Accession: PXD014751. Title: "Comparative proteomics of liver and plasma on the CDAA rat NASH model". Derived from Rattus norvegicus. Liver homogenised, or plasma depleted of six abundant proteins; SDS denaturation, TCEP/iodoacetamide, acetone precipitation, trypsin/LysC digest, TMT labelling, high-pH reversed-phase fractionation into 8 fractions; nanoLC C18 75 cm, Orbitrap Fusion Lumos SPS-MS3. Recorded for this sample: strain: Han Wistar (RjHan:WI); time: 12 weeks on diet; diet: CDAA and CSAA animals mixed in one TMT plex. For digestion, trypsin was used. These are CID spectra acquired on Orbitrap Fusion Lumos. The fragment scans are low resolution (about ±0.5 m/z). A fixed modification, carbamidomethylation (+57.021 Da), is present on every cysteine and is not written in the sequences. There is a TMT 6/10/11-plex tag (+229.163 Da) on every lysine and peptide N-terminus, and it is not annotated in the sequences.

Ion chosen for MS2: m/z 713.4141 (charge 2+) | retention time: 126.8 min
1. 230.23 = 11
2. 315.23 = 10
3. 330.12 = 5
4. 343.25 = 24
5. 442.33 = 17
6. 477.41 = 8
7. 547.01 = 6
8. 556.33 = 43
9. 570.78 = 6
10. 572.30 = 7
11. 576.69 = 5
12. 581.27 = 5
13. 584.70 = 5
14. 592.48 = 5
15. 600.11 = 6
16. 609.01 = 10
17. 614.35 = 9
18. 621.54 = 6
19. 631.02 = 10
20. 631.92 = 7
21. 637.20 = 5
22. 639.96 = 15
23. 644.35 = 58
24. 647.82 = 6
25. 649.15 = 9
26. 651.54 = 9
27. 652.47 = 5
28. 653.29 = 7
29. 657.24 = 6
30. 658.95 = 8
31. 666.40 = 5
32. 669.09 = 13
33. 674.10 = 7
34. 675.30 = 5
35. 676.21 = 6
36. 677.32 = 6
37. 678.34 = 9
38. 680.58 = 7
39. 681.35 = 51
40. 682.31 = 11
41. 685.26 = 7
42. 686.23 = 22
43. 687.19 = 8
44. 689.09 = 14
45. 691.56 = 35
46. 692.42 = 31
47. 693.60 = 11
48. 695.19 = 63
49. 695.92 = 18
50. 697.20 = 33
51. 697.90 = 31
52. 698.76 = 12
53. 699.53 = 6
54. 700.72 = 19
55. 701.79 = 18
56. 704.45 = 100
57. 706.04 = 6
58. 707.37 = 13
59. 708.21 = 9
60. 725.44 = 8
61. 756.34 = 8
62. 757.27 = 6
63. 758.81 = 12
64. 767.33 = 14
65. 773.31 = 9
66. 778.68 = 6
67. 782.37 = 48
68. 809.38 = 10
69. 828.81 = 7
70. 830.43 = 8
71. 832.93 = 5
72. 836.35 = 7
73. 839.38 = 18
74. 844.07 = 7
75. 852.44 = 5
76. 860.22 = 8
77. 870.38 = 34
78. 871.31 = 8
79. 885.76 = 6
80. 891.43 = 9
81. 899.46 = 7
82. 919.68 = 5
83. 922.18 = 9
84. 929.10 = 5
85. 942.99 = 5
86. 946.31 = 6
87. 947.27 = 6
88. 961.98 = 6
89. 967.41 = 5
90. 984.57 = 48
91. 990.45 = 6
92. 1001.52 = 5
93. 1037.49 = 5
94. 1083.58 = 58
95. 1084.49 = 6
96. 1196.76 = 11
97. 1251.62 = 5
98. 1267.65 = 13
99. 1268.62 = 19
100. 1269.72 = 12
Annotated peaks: {"a1": 315.23, "b1": 343.25, "b2": 442.33, "b3": 556.33, "y6": 644.35, "b4": 653.29, "precursor-H2O(2+)": 704.45, "y7-NH3": 756.34, "y7": 773.31, "b5": 782.37, "b6": 839.38, "y8-H2O": 852.44, "y8": 870.38, "y8 isotope": 871.31, "y9-NH3": 967.41, "y9": 984.57, "b8": 1037.49, "y10": 1083.58, "y10 isotope": 1084.49, "b10": 1251.62}
Likeliest peptide: LVNPEGPTLTR 99%
Chemical formula: C60[13C]4H109N16[15N]O19
Calculated mass: 1424.8190 Da
Precursor mass error: -3.8 ppm
Share of listed intensity explained: 37%
Bonds covered: 8 of 10
Protein: Fatty acid synthase (Fasn, P12785)
Residues: 2217-2227
Organism: Rattus norvegicus
Precursor neutral mass: 1424.814 Da
Specificity: one end was not made by the enzyme
Residues the ladder does not order: P7-T8, L9-T10